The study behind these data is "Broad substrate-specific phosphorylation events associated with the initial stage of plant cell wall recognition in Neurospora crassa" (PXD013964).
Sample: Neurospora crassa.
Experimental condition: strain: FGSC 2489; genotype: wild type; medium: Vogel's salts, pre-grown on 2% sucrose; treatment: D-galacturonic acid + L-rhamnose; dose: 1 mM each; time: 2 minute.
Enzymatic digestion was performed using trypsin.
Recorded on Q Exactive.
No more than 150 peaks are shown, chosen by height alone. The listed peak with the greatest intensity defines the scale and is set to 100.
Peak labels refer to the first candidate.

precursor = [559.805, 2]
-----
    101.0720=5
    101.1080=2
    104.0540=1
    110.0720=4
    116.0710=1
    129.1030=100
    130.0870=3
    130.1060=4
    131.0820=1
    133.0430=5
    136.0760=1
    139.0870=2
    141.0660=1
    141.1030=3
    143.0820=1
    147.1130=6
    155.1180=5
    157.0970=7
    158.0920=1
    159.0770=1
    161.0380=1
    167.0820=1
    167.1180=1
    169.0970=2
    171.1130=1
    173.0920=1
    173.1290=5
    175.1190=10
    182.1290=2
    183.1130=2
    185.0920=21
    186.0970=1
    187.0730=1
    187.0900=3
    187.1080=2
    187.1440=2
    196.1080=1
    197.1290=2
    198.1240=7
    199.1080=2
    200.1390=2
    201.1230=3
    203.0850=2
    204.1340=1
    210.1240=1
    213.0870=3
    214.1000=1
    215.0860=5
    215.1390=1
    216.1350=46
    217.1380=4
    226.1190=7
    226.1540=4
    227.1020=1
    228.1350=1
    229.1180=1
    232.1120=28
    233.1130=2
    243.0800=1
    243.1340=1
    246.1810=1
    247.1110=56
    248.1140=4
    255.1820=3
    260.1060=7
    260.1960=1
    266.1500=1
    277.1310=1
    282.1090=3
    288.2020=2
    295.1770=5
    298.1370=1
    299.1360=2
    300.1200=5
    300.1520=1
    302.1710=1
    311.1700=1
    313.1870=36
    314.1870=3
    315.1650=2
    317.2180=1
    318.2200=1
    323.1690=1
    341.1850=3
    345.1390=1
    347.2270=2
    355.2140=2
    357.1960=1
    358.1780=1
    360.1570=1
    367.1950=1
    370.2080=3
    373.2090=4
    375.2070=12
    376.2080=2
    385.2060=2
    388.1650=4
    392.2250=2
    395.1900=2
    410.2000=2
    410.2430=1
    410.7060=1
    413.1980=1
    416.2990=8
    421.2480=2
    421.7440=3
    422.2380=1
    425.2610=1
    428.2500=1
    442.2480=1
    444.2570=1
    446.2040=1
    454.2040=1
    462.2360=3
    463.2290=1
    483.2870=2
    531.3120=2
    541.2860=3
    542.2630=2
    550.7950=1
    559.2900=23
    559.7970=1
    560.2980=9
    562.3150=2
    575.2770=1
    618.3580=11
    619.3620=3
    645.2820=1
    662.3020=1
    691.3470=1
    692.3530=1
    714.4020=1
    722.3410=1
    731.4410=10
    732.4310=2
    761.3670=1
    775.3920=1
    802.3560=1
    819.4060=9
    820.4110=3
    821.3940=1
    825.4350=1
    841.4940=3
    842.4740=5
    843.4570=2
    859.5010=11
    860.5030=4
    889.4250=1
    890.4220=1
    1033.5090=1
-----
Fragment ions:
* 175.12 = y1
* 288.20 = y2
* 416.30 = y3
* 618.36 = y5
* 731.44 = y6
* 859.50 = y7
* 260.11 = b2
* 388.17 = b3
* 158.09 = y1-NH3
* 841.49 = y7-H2O
* 842.47 = y7-NH3
* 421.25 = y7-H2O++
* 421.74 = y7-NH3++
* 133.04 = a1
* 232.11 = a2
* 550.80 = precursor-H2O++
* 101.07 = imm Q
* 101.11 = imm K
* 233.11 = a2 iso1
* 619.36 = y5 iso1
* 860.50 = y7 iso1
ID: C[Carbamidomethyl]VQLSDKIR - firm
Mods: carbamidomethylation on C1 | Chemical formula: C46H83N15O15S | Bond coverage: 6 of 8 | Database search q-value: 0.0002 | From protein: DUF8035 domain-containing protein (NCU00627, Q7SI25) | Protein positions: 495-503 | Organism: Neurospora crassa | Observed mass: 1117.595 Da | Stretches of unproven order: C1-V2, S5-D6